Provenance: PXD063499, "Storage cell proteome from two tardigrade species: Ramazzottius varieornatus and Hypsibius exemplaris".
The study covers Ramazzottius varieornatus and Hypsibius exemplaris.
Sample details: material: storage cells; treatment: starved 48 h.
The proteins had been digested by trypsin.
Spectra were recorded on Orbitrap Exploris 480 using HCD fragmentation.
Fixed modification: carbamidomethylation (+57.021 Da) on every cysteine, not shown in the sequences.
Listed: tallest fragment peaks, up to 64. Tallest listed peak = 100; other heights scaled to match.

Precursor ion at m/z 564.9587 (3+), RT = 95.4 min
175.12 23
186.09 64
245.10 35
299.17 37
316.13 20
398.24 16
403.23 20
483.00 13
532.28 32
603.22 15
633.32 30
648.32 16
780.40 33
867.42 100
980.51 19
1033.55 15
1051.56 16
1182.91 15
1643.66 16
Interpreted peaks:
* 175.12 = y_1 +R
* 532.28 = y_4 +EEV
* 633.32 = y_5 +T
* 780.40 = y_6 +F
* 867.42 = y_7 +S
* 980.51 = y_8 +L
* 648.32 = y_11++ +PM[+15.9949]A
* 186.09 = b_2 +AN
* 299.17 = b_3 +I
* 398.24 = b_4 +V
* 245.10 = int PM[+15.9949]
* 316.13 = int PM[+15.9949]A
ID: ANIVPM[+15.9949]ALSFTEEVR (99%)
PTMs: oxidation on M6 | Precursor error: -0.6 ppm | Cleavages seen: 9 of 14 | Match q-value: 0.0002 | Taxon: Ramazzottius varieornatus | Observed mass: 1691.854 Da